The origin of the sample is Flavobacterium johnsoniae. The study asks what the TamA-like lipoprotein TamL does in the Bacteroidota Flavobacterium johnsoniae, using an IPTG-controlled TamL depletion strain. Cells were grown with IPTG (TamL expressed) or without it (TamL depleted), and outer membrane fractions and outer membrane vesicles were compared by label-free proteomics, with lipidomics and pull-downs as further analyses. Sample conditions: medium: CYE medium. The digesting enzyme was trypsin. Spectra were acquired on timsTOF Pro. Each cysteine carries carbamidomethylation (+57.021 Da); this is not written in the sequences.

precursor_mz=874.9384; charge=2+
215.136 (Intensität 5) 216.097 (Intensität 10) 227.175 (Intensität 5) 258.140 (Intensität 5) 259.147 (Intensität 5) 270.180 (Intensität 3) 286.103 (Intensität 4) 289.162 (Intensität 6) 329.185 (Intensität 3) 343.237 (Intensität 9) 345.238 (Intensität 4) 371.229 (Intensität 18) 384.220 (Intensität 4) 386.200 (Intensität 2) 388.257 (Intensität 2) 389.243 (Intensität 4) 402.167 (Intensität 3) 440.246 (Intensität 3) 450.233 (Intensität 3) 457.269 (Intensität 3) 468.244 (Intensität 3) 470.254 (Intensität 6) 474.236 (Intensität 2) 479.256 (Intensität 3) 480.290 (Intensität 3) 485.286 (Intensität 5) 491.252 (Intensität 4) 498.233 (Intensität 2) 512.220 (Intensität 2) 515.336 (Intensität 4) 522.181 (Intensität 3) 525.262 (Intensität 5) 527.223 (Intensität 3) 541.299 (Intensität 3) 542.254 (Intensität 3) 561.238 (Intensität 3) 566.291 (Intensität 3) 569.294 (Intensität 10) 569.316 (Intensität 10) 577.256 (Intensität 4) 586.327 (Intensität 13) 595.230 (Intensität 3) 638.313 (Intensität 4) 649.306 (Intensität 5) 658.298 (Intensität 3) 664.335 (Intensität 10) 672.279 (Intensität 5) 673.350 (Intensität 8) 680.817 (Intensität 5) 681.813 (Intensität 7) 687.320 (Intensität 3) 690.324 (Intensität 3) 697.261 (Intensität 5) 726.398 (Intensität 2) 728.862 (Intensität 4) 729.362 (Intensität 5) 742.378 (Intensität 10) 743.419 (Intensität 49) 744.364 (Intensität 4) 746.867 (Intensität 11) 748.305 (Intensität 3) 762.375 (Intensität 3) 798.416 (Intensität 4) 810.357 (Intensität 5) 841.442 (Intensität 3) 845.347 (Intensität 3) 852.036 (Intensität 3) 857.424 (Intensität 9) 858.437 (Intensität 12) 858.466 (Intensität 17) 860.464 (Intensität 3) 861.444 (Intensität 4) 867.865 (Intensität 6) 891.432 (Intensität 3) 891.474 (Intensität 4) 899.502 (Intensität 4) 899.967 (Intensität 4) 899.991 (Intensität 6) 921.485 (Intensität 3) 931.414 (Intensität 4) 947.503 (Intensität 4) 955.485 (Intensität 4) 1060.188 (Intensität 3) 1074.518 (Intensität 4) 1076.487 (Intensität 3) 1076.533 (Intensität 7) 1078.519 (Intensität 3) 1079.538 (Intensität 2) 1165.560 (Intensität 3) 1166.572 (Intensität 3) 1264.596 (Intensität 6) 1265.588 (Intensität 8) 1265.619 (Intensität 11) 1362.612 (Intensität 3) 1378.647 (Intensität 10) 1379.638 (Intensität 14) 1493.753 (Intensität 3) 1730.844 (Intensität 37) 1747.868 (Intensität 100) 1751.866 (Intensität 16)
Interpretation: TGVINTSSMDPMLLNR 99%
Mods: none
Explained intensity: 27%
Protein match: Type IX secretion system membrane protein, PorP/SprF family (SAMN05444388_102305, A0A1M5IYD3)
Taxon: Flavobacterium johnsoniae
Measured neutral mass: 1747.862 Da
Order taken from the database: T1-V3, S8-M9, P11-M12, N15-R16
Matched peaks:
y(6)	743.419
b(4)	371.229
b(6)	586.327
y(7)	858.437
b(6)-NH3	569.294
b(8)-H2O	742.378
y(12)	1378.647
a(4)	343.237
b(7)	673.350
y(9)	1076.533
y(11)	1264.596
y(2)	289.162
b(3)	258.140
y(12)-H2O 2+	680.817
y(4)	515.336
internal GVI	270.180
internal INT	329.185
b(5)-NH3	468.244
b(9)	891.432
y(6)-NH3	726.398